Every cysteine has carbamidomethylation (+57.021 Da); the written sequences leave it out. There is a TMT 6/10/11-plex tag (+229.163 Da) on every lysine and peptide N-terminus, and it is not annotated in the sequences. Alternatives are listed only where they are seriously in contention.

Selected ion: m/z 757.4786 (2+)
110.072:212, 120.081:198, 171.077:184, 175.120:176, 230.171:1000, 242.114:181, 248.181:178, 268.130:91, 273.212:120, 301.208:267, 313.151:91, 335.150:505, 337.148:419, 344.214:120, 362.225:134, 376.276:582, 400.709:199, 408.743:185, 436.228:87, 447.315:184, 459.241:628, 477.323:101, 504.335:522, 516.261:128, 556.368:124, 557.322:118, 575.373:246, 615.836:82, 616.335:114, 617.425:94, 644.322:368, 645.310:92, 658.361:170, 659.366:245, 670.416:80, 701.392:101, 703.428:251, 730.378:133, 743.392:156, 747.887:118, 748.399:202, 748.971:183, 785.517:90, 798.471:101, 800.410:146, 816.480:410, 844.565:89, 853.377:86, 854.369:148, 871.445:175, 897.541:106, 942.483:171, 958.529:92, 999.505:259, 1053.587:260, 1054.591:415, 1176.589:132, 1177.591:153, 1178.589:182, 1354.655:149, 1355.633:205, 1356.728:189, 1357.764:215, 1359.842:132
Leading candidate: AQQIQVLQK [0.99]
Molecular formula: C62[13C]8H122N16[15N]2O18; Precursor mass error: +2.2 ppm; Backbone bonds with an ion: 7 of 8; Source protein: Fibrinogen alpha chain (Fga, P06399); Protein positions: 150-158; Taxon: Rattus norvegicus; Stretches of unproven order: none
Fragment annotation: whole tag (230.171), y1 (376.276), y2 (504.335), b1 (301.208), prec-NH3++ (748.971), a1 (273.212), b3 (557.322), b6 (897.541), b5 (798.471), y3 (617.425), b4 (670.416)

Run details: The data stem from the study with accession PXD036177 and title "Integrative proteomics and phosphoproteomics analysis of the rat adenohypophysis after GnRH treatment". The sample derives from Rattus norvegicus. Sample details: material: adenohypophysis; multiplexed conditions: negative control and GnRH (gonadorelin) treated. The protein sample was treated with trypsin for digestion. MS instrument: Q Exactive HF | fragmentation: HCD.